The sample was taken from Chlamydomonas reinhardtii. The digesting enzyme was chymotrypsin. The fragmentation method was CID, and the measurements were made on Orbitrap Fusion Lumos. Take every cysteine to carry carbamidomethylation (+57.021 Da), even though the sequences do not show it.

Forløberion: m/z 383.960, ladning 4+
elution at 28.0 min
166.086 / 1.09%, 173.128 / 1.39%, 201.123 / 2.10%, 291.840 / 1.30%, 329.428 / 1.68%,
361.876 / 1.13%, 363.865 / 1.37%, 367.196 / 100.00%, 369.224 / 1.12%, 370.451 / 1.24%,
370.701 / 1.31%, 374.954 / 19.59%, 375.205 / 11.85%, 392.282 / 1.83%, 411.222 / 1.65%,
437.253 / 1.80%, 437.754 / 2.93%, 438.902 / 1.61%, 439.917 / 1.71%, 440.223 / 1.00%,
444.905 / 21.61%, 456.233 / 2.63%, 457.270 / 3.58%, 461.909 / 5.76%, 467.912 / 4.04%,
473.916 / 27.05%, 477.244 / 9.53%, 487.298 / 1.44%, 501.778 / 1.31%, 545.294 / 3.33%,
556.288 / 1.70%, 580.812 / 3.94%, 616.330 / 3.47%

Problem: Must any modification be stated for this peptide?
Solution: The answer is no.

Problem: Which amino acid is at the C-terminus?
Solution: Tryptophan (W).

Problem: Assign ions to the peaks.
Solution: y6++ (437.25); y6+++ (291.84); y7++ (501.78); y8++ (545.29); y8+++ (363.87); y9++ (580.81); y10++ (616.33); y10+++ (411.22); y11+++ (444.91); y12+++ (473.92); b2 (201.12); a2 (173.13)

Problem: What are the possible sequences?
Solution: LSTAASEDRLKRW (confidence 0.99)